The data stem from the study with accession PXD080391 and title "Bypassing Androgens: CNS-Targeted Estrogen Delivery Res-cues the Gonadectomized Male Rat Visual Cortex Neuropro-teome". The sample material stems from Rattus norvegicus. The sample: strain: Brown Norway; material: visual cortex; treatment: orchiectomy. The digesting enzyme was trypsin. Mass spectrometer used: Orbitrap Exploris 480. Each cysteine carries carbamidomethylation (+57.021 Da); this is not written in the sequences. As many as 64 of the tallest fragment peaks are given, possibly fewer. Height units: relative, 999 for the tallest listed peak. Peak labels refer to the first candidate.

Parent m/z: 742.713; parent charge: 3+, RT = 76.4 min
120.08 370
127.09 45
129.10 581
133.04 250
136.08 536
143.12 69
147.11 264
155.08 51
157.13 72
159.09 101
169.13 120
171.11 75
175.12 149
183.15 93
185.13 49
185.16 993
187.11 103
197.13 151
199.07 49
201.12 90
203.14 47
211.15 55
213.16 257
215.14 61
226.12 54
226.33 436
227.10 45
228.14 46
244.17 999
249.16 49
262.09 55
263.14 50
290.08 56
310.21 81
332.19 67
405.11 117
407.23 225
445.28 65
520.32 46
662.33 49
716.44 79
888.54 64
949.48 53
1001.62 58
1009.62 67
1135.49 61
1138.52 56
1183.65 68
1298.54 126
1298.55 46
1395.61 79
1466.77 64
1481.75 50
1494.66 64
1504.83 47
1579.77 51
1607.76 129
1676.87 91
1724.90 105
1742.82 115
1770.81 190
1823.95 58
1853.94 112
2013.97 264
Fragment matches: 147.11 -> y1 | 244.17 -> y2 | 407.23 -> y3 | 520.32 -> y4 | 716.44 -> y6 | 1724.90 -> y14 | 1853.94 -> y15 | 2013.97 -> y16 | 213.16 -> b2 | 1607.76 -> b13 | 129.10 -> y1-H2O | 185.16 -> a2 | 169.13 -> PV-CO internal | 197.13 -> PV internal | 262.09 -> CE-CO internal | 290.08 -> CE internal | 310.21 -> PVL internal | 405.11 -> CED internal | 120.08 -> F immonium | 133.04 -> C(cam) immonium | 136.08 -> Y immonium
Candidate: LVCEDVNVDRFYPVLYPK
How sure: confident, 99%
Calculated mass: 2225.1191 Da
Matched intensity: 63%
Backbone bonds with an ion: 9 of 17
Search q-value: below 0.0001
From protein: Rap1 GTPase-activating protein (Rap1gap, A0A8I5ZN32)
Residues whose order the peaks leave open: L1-V2, D5-Y12